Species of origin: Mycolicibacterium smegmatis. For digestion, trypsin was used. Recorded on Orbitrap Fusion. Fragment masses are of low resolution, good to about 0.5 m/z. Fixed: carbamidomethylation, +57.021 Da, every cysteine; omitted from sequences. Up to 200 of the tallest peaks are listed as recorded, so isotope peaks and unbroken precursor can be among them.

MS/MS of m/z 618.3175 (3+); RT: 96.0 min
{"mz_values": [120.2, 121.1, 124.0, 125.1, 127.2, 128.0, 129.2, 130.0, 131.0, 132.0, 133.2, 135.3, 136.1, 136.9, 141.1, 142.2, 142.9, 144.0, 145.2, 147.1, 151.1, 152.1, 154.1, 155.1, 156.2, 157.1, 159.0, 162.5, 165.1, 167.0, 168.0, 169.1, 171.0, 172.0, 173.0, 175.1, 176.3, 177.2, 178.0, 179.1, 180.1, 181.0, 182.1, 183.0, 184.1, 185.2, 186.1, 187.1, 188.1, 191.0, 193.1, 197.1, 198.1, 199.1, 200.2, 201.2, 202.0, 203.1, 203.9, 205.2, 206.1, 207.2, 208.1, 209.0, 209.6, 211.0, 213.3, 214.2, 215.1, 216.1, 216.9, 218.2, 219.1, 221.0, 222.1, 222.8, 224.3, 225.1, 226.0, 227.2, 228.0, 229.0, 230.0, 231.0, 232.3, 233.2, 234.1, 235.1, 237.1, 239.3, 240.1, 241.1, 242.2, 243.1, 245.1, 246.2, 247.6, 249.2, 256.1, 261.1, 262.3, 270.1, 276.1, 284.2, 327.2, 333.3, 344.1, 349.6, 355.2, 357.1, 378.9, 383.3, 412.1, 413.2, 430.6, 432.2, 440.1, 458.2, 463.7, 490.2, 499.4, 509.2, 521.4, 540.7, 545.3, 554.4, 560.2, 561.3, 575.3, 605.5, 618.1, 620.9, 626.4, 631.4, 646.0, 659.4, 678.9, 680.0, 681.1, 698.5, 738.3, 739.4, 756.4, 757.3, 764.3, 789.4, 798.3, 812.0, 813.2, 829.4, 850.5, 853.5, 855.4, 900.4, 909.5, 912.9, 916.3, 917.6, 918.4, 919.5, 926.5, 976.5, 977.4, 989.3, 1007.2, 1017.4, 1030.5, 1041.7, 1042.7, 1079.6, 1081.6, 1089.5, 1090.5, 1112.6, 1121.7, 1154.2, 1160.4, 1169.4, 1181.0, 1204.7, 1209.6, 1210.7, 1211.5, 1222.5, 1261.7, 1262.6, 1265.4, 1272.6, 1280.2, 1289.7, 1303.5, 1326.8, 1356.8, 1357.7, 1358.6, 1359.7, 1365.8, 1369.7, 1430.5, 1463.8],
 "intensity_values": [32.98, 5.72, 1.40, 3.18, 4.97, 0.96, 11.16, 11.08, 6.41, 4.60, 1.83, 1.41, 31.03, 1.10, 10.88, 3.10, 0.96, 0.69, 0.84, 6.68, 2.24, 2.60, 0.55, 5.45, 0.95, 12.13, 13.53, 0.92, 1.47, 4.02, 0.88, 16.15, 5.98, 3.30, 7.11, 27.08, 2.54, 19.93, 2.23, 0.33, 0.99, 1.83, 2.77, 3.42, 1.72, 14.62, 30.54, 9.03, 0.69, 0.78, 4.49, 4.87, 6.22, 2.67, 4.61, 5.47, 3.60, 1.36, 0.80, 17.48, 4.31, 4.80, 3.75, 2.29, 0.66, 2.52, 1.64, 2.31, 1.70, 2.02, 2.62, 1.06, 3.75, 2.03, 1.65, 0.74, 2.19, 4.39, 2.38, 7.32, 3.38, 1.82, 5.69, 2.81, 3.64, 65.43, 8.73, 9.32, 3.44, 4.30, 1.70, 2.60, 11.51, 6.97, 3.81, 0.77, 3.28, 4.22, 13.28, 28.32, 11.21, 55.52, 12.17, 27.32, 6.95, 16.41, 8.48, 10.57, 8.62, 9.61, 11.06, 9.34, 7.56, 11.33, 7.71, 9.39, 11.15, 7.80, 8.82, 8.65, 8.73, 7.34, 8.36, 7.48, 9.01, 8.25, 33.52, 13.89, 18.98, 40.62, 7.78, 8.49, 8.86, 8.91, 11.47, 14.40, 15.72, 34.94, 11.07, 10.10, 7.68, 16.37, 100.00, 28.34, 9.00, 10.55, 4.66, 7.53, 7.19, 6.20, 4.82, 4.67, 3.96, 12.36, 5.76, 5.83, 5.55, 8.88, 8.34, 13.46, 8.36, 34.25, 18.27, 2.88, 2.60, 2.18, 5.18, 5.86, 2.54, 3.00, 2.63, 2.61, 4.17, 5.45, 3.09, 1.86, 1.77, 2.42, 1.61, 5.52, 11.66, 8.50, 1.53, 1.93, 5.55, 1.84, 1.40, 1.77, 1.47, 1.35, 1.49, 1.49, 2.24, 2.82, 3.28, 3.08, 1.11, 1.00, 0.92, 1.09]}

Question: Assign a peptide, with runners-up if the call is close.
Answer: LFFSPGDLGYPVFHTR
Conf.: 99%

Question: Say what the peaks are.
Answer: {"756.4": "y6+", "233.2": "a2+", "680.0": "y12++", "976.5": "y8+", "560.2": "y4+", "120.2": "Imm-F", "136.1": "Imm-Y", "757.3": "y6+ isotope", "261.1": "b2+", "175.1": "y1+", "977.4": "y8+ isotope", "739.4": "y6-NH3+", "659.4": "y5+", "561.3": "y4+ isotope", "919.5": "y7+", "276.1": "y2+", "157.1": "y1-H2O+", "413.2": "y3+", "378.9": "y6++", "789.4": "b14++", "545.3": "y9++", "764.3": "b7+", "631.4": "y11++", "1261.7": "y11+", "1204.7": "y10+", "1358.6": "y12+", "1359.7": "y12+ isotope", "1079.6": "b10-H2O+", "1089.5": "y9+", "1262.6": "y11+ isotope"}

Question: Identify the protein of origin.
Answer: Carbon-nitrogen hydrolase family protein (MSMEG_2988, A0QWL8), residues 134 to 149.

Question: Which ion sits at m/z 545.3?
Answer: That's y9++ at m/z 545.3, in other words the last 9 residues (LGYPVFHTR), charge 2+.

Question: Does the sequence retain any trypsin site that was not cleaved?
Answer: It has none.